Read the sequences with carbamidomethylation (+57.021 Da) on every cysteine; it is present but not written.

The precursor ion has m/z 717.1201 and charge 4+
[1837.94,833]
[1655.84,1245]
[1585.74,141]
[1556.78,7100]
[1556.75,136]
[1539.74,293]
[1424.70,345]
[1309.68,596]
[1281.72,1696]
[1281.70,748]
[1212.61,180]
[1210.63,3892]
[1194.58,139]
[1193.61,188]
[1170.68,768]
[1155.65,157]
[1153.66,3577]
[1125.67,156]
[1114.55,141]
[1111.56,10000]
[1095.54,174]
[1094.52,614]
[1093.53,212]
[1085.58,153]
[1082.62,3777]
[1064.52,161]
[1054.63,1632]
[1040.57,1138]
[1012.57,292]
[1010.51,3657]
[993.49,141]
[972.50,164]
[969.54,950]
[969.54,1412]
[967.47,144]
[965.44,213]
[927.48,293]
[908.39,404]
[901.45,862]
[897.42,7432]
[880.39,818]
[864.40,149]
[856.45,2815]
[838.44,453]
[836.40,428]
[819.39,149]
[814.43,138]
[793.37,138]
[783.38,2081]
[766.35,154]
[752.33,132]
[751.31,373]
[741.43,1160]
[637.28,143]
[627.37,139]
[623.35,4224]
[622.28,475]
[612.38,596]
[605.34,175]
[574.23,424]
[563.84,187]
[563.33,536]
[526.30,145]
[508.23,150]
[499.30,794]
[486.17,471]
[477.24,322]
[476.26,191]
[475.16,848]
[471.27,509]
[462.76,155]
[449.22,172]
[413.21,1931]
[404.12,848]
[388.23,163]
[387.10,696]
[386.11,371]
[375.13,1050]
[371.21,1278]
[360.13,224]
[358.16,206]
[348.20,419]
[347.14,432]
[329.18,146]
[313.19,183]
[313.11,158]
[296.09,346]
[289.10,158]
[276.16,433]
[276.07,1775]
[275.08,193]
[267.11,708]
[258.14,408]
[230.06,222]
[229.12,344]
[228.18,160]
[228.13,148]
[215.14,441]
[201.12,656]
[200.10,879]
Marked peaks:
m/z 276.16: y2 +EK
m/z 413.21: y3 +H
m/z 526.30: y4 +L
m/z 623.35: y5 +P
m/z 783.38: y6 +C
m/z 897.42: y7 +N
m/z 449.22: y7^2
m/z 1010.51: y8 +I
m/z 1111.56: y9 +T
m/z 1210.63: y10 +V
m/z 1309.68: y11 +V
m/z 371.21: b3 +RVD
m/z 499.30: b4 +K
m/z 612.38: b5 +L
m/z 741.43: b6 +E
m/z 856.45: b7 +D
m/z 969.54: b8 +L
m/z 1082.62: b9 +L
m/z 1153.66: b10 +A
m/z 1281.72: b11 +Q
m/z 1556.78: b13 +CD
m/z 1655.84: b14 +V
m/z 258.14: y2-H2O
m/z 605.34: y5-H2O
m/z 766.35: y6-NH3
m/z 880.39: y7-NH3
m/z 993.49: y8-NH3
m/z 1093.53: y9-H2O
m/z 1094.52: y9-NH3
m/z 1193.61: y10-NH3
m/z 838.44: b7-H2O
m/z 476.26: b8-H2O^2
m/z 1539.74: b13-NH3
m/z 1837.94: b16-H2O
m/z 228.18: a2
m/z 1054.63: a9
m/z 1125.67: a10
m/z 200.10: int. AQ
m/z 201.12: int. VT
m/z 215.14: int. TI
m/z 228.13: int. IN
m/z 229.12: int. DL
m/z 267.11: int. HE
m/z 275.08: int. NC
m/z 276.07: int. CD
m/z 289.10: int. QC
m/z 313.19: int. LAQ
m/z 329.18: int. TIN
m/z 348.20: int. PLH
m/z 358.16: int. LED
m/z 360.13: int. AQC
m/z 375.13: int. CDV
m/z 404.12: int. QCD
m/z 475.16: int. AQCD
m/z 477.24: int. PLHE
m/z 508.23: int. CPLH
Putative peptide: RVDKLEDLLAQCDVVTINCPLHEK (99%)
Mods: only the fixed ones
Precursor error: -0.4 ppm
Share of listed intensity explained: 84%
Backbone bonds with an ion: 19 of 23
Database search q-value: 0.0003
Measured neutral mass: 2864.451 Da
Residues whose order the peaks leave open: R1-D3, C12-D13, E23-K24

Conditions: Taxonomy: Verticillium dahliae JR2. Conditions of this sample: strain: JR2; material: mycelium; medium: potato dextrose medium; time: 72 h growth; extract: GFP-Trap affinity pull-down. enzyme=trypsin. The mass spectrometer was Q Exactive HF. Fragments with a clear isotope pattern were recalculated as singly charged ions.